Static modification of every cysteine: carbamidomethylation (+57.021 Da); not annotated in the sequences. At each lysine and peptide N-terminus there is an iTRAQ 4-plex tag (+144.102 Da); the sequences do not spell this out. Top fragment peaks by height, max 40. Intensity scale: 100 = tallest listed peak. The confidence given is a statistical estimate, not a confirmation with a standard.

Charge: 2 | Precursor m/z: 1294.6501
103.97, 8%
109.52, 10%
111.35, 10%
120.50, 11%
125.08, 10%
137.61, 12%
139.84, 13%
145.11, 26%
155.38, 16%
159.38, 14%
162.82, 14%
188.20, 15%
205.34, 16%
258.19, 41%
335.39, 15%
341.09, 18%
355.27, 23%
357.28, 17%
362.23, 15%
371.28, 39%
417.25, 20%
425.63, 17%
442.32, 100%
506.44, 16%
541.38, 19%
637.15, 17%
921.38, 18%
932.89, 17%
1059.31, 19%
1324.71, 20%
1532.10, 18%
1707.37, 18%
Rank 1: LLAVQEQLEGQLQCCQEELR (very likely)
Modified residues: only the fixed ones; Calculated monoisotopic mass: 2587.2856 Da; Mass error: +0.0 ppm; Matched intensity: 38%; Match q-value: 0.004; Species: Mus musculus; Observed mass: 2587.286 Da; Order not fixed by the main ion series: Q5-E17, E18-R20
Assignments: {"145.11": "cleaved tag", "258.19": "b1", "371.28": "b2", "417.25": "y3", "442.32": "b3", "541.38": "b4"}

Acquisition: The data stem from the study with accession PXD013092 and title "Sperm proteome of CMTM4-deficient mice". Organism(s): Mus musculus. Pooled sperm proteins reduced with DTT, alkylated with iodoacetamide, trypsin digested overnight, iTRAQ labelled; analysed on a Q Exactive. Conditions of this sample: material: sperm; itraq mix: Cmtm4 knockout and wild type. The sample was digested using trypsin. The instrument in this experiment was Q Exactive.